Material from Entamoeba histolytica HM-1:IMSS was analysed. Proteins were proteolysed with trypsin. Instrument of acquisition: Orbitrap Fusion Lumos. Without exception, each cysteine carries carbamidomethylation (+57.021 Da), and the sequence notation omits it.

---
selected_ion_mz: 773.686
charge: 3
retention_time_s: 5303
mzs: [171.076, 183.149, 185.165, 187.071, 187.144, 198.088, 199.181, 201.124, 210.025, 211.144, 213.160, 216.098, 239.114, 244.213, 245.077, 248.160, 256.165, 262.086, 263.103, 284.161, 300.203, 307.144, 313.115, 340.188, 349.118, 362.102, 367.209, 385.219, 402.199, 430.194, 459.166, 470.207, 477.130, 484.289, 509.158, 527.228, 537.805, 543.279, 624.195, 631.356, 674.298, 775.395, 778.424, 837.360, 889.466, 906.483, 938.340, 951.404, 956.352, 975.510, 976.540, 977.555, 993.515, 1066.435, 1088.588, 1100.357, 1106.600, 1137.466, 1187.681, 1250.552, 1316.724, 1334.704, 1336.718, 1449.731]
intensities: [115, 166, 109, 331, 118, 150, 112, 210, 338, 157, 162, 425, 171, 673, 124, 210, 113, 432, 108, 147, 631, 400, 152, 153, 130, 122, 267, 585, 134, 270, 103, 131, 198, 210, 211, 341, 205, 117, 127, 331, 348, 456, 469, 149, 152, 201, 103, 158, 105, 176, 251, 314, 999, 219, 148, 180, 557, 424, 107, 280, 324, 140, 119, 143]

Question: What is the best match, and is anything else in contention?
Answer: GGM[Oxidation]SQFDMDDILSQFFVHTK (0.99)

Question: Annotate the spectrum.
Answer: b3-CH4SO (198.088), y2 (248.160), b3 (262.086), b4 (349.118), internal DMD (362.102), y3-H2O (367.209), y3 (385.219), b5-H2O (459.166), internal DMDD (477.130), y4 (484.289), y5 (631.356), y6 (778.424), y7 (906.483), y8-H2O (975.510), y8 (993.515), y9-H2O (1088.588), b10 (1100.357), y9 (1106.600), y11 (1334.704), y12 (1449.731)

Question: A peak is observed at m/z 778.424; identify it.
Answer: The peak at m/z 778.424 is the ion y6, which here means the last 6 residues (FFVHTK), charge 1+.

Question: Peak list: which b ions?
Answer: b3, b4 and b10.

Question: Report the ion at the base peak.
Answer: m/z 993.515: y8, the last 8 residues (SQFFVHTK), charge 1+.